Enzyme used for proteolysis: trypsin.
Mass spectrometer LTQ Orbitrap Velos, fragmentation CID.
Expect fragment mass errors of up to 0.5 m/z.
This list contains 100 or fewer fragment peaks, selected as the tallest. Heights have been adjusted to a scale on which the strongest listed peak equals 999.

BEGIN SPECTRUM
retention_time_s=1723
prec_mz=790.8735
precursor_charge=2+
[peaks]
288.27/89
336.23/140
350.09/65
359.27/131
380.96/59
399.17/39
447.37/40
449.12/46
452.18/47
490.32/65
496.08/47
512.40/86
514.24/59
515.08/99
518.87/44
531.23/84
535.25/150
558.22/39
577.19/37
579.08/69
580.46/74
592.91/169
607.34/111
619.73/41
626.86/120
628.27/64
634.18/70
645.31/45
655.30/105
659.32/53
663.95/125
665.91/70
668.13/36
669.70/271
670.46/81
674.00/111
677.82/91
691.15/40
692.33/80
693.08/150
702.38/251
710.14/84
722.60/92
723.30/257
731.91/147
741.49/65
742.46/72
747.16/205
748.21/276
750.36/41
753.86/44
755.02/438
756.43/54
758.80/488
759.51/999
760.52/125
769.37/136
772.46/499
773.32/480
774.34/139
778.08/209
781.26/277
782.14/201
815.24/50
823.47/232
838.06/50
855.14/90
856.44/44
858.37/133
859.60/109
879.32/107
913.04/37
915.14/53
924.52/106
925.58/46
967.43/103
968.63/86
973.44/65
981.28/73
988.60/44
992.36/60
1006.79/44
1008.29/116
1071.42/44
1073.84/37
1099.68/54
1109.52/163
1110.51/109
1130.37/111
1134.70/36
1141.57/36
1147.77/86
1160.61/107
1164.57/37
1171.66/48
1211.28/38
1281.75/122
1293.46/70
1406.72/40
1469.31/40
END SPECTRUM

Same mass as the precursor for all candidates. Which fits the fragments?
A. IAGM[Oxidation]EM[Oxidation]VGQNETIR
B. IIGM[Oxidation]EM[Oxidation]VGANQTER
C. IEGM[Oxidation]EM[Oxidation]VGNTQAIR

Selected: C, IEGM[Oxidation]EM[Oxidation]VGNTQAIR.

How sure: firm
Fragment matches:
| m/z | ion |
|---|---|
| 288.27 | y2 |
| 359.27 | y3 |
| 447.37 | b4 |
| 558.22 | b5-H2O |
| 702.38 | y6 |
| 723.30 | b6 |
| 741.49 | y7-H2O |
| 742.46 | y7-NH3 |
| 759.51 | y7 |
| 760.52 | y7 M+1 |
| 858.37 | y8 |
| 879.32 | b8 |
| 988.60 | y9-NH3 |
| 1134.70 | y10 |
| 1281.75 | y11 |
| 1293.46 | b12 |
| 1406.72 | b13 |